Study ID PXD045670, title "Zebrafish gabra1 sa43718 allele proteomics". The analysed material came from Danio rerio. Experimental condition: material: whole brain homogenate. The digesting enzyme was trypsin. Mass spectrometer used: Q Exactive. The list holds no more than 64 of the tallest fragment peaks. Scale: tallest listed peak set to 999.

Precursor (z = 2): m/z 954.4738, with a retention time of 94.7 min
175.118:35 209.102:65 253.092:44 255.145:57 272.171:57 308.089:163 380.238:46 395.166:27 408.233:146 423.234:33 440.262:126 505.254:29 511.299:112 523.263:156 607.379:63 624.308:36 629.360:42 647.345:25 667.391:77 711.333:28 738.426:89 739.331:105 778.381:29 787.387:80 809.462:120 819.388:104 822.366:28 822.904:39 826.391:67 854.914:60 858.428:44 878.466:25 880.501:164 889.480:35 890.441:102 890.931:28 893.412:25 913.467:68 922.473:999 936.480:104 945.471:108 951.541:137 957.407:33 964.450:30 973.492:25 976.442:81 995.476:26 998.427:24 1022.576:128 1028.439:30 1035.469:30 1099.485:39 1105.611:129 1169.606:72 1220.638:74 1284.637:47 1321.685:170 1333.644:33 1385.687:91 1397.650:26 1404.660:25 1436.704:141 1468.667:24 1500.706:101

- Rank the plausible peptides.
  KAAHDTDM(ox)AAAAAGVAPAPR
Chance of being right: 99%
Next best: none found

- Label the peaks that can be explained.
    175.118 y1
  209.102 internal AH
  253.092 internal HD
  255.145 y2-NH3
  272.171 y2
  380.238 a4
  395.166 internal AAHD
  408.233 b4
  423.234 y4-NH3
  440.262 y4
  505.254 b5-H2O
  511.299 y5
  523.263 b5
  624.308 b6
  667.391 y7
  738.426 y8
  739.331 b7
  787.387 y17-CH4SO 2+
  809.462 y9
  819.388 y17 2+
  822.904 y18-CH4SO 2+
  854.914 y18 2+
  858.428 y19-CH4SO 2+
  880.501 y10
  890.441 y19 2+
  893.412 b9-CH4SO
  922.473 precursor-CH4SO 2+
  945.471 precursor-H2O 2+
  951.541 y11
  957.407 b9
  964.450 b10-CH4SO
  1022.576 y12
  1028.439 b10
  1099.485 b11
  1105.611 y13-CH4SO
  1169.606 y13
  1220.638 y14-CH4SO
  1284.637 y14
  1321.685 y15-CH4SO
  1333.644 b15-CH4SO
  1385.687 y15
  1397.650 b15
  1436.704 y16-CH4SO
  1468.667 b16
  1500.706 y16